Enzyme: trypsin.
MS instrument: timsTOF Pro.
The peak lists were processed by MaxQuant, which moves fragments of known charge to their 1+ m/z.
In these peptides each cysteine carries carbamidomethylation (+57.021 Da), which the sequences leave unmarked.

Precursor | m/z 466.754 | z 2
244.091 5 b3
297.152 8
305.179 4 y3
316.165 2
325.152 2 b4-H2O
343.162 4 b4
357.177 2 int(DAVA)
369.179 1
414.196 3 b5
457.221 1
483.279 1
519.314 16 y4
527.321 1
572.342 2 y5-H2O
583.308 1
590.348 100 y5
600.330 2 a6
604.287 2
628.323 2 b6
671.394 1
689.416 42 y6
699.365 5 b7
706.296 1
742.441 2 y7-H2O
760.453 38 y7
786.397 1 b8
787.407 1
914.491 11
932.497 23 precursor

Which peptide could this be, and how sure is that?
GDAVAK(+86.04)ASK
P(correct): 90%

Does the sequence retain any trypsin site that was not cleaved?
Count: 0.

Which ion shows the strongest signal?
For m/z 590.348, the assignment is y5: the last 5 residues (AKASK), charge 1+.

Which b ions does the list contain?
b3, b4, b5, b6, b7 and b8.

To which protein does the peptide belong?
Proteasome activator complex subunit 2 (Psme2, P97372), residues 172 to 180.